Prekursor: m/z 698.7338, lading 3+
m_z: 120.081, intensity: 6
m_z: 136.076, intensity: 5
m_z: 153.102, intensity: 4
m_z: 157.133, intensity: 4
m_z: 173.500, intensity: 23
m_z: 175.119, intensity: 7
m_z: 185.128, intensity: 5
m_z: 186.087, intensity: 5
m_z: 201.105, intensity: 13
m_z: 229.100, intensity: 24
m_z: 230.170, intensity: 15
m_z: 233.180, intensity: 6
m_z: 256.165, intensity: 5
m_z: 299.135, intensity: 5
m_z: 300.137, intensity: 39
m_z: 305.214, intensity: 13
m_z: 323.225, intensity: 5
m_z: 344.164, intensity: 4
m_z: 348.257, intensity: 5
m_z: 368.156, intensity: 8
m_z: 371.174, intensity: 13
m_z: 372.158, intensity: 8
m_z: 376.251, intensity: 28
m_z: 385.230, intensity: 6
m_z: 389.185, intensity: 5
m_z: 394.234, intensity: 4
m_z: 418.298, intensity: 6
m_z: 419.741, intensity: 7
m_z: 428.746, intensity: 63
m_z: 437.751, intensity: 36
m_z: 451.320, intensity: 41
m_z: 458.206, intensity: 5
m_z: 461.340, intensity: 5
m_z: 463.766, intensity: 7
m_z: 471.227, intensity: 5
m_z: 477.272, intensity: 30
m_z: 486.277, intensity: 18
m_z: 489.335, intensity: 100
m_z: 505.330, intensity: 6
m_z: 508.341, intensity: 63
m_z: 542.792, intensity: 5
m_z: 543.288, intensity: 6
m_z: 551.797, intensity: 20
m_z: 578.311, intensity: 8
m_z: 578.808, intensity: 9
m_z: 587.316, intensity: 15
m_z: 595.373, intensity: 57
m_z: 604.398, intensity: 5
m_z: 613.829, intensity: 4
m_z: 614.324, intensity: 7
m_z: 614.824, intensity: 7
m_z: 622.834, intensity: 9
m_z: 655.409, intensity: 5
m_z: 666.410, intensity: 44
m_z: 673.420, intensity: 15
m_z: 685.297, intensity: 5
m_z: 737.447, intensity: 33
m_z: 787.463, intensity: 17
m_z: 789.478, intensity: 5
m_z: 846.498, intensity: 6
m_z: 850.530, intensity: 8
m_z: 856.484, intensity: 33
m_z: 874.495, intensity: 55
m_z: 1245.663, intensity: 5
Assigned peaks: int(AL-CO) 157.133 | int(AL) 185.128 | int(PM-CO) 201.105 | int(PM) 229.100 | int(AAL) 256.165 | int(PSN) 299.135 | int(PMA) 300.137 | cleaved tag 305.214 | a1 348.257 | int(PMAA) 371.174 | b1 376.251 | y1 451.320 | a2 461.340 | b2 489.335 | y2 508.341 | y3 595.373 | b4-H2O 655.409 | y4 666.410 | b4 673.420 | y5 737.447 | b5 787.463 | a6 846.498 | y6 850.530 | b6-H2O 856.484 | b6 874.495
Suggested sequence: [TMTpro]-ALPSNSPMAALAASGK[TMTpro]
Match probability: 99%
Modifications: a TMTpro tag on the N-terminus and a TMTpro tag on K16 | Matched intensity: 61% | Bond coverage: 11 of 15 | Protein: Vesicle-associated membrane protein-associated protein B (Vapb, Q9Z269) | Residues: 201-216 | Protein's organism: Rattus norvegicus | Precursor neutral mass: 2093.180 Da | Residues whose order the peaks leave open: P3-S4, P7-A10

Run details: The sample analysed here came from Rattus norvegicus. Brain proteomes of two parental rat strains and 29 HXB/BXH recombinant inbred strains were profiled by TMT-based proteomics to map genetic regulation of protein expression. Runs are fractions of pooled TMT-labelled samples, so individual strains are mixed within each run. The enzyme used for digestion was trypsin. How were the spectra acquired? On Orbitrap Fusion, using HCD.